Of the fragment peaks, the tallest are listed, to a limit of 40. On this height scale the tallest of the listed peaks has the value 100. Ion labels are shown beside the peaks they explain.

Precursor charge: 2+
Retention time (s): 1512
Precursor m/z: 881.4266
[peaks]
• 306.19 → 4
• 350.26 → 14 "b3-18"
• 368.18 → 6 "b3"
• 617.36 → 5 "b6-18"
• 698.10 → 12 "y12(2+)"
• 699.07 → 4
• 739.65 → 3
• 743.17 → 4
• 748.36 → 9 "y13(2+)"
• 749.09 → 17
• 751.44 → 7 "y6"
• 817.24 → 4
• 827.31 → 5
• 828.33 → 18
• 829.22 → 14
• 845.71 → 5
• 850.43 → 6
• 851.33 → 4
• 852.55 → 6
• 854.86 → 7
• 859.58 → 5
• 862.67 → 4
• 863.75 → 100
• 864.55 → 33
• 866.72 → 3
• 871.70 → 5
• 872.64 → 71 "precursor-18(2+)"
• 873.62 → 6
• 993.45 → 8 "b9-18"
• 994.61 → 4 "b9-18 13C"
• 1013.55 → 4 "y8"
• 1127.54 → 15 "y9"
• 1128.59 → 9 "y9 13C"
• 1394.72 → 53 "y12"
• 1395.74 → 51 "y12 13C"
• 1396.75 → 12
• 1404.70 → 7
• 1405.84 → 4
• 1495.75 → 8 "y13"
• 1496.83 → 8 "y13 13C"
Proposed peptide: EHTPGINFDQYEAIK (99%)
PTMs: none; Formula: C79H116N20O26; Precursor mass error: +1.0 ppm; Matched intensity: 50%; Backbone bonds with an ion: 5 of 14; From protein: Probable eukaryotic initiation factor 4A (LINF_320009100, A0A6L0XLA9); Precursor neutral mass: 1760.839 Da

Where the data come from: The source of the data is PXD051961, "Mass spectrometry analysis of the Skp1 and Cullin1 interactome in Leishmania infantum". The specimen is from Leishmania infantum. Sample details: material: promastigote cells; genotype: parental Cas9 T7 (untagged control); treatment: anti-myc pull-down, no bait (control); extract: anti-myc immunoprecipitate, on-bead tryptic digest. Digestion enzyme: trypsin. The peptide ions were fragmented by CID; the mass spectrometer was LTQ Orbitrap Velos. Fragments were measured at unit resolution, so match them within 0.5 m/z.